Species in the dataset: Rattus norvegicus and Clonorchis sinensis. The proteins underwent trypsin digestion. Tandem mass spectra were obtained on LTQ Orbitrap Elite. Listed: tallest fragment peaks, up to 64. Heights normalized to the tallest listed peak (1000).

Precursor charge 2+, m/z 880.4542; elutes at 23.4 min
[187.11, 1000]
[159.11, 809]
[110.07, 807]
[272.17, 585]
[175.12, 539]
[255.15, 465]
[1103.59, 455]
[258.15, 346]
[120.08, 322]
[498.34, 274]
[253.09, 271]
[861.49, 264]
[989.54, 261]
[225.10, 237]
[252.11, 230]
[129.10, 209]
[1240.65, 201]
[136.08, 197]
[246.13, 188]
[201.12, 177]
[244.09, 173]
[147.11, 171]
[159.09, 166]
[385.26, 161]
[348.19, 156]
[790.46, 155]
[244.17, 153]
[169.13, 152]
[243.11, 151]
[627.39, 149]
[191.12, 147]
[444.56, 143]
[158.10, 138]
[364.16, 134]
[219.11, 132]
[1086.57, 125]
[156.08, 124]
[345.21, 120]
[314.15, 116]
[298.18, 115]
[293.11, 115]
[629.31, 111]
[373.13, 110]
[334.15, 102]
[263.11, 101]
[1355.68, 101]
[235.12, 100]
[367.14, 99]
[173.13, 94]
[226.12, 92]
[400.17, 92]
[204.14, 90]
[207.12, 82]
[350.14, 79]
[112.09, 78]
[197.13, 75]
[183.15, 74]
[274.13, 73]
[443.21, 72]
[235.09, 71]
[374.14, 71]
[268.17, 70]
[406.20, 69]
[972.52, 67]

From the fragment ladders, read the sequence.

Neutral precursor mass: 1758.894 Da, from m/z 880.4542 at charge 2+.

y ladder (C-terminus first), start = water + proton (19.018):
y1 175.12: +156.10 = R
y2 272.17: +97.05 = P
y3 385.26: +113.09 = L/I
y4 498.34: +113.08 = L/I
y5 627.39: +129.05 = E
y7 861.49: +234.10 = a gap that fits A + Y, or F + S, or H + P (order open)
y8 989.54: +128.05 = Q
y9 1103.59: +114.05 = N
y10 1240.65: +137.06 = H
y11 1355.68: +115.03 = D
What is left from the last y ion to MH+: 404.22 = a gap (residues unknown)

b ladder, read from the N-terminal end, beginning with a proton (1.007):
b2 187.11: +186.10 = a gap that fits S + V (order open)
b3 258.15: +71.04 = A

Given the precursor mass, the b ion at 258.15 and the y ion at 1355.68 break bonds that are 147.08 apart: F

Partial sequence: [186.10]AFDHNQ[234.10]ELLPR. L stands for leucine or isoleucine, which have the same mass.

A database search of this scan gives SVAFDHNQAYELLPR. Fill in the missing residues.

SV accounts for the 186.10 gap (calc. 186.100).
AY accounts for the 234.10 gap (calc. 234.100).
Its calculated mass is 1758.869 Da, and the precursor gives 1758.894.

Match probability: 99%
Annotation: 187.11 is b(2), 159.11 is a(2), 110.07 is immonium H, 272.17 is y(2), 175.12 is y(1), 255.15 is y(2)-NH3, 1103.59 is y(9), 258.15 is b(3), 120.08 is immonium F, 498.34 is y(4), 253.09 is int. DH, 861.49 is y(7), 989.54 is y(8), 225.10 is int. DH-CO, 252.11 is int. HN, 1240.65 is y(10), 136.08 is immonium Y, 385.26 is y(3), 627.39 is y(5), 191.12 is int. AF-CO, 158.10 is y(1)-NH3, 219.11 is int. AF, 1086.57 is y(9)-NH3, 314.15 is int. NQA, 293.11 is int. YE, 263.11 is int. FD, 1355.68 is y(11), 112.09 is immonium R-NH3, 406.20 is int. YEL, 972.52 is y(8)-NH3